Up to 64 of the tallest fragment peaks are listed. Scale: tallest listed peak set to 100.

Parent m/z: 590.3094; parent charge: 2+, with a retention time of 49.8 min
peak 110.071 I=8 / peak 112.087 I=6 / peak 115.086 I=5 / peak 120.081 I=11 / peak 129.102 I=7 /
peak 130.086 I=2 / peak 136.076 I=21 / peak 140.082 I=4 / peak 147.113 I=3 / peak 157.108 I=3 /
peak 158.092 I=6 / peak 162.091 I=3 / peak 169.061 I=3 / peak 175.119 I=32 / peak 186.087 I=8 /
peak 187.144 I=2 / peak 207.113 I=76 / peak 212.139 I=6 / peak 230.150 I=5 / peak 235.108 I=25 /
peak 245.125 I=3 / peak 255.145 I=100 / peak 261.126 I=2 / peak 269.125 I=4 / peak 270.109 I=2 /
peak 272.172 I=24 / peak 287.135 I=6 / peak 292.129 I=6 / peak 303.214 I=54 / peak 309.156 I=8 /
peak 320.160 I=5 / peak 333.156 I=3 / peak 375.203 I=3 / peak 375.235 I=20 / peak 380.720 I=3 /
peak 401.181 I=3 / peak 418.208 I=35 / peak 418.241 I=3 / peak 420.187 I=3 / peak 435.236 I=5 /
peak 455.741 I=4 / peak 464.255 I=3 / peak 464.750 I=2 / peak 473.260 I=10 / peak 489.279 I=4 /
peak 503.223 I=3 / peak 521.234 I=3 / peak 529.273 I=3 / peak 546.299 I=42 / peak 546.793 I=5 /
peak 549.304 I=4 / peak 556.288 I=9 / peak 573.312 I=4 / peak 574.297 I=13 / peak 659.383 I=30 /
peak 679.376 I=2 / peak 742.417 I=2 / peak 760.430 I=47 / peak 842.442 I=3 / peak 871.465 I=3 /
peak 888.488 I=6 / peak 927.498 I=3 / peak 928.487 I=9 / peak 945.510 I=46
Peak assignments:
ion	m/z
y1	175.12
y2	303.21
y3	418.24
y4	489.28
y5	546.30
y6	659.38
y7	760.43
y7++	380.72
y8	888.49
y9	945.51
y9++	473.26
y10++	546.79
b2	235.11
b3	292.13
b4	420.19
b5	521.23
y1-H2O	157.11
y1-NH3	158.09
y5-NH3	529.27
y7-H2O	742.42
y8-NH3	871.47
y9-H2O	927.50
y9-NH3	928.49
y9-H2O++	464.26
y9-NH3++	464.75
b5-H2O	503.22
a2	207.11
internal GQ	186.09
internal GQT-H2O	269.13
internal GQT	287.14
internal FGQ	333.16
imm(R-NH3)	112.09
imm(F)	120.08
Best match: SFGQTLGADKR
How sure: 99%
Modifications: none; Molecular formula: C50H82N16O17; Precursor mass error: -0.1 ppm; Explained intensity: 59%; Bonds covered: 10 of 10; Measured neutral mass: 1178.604 Da; Specificity: one end was not made by the enzyme

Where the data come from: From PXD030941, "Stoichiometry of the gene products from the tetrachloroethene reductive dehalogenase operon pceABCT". The sample was sourced from Dehalobacter restrictus. enzyme=trypsin. Fragmentation: HCD; instrument: Orbitrap Exploris 480.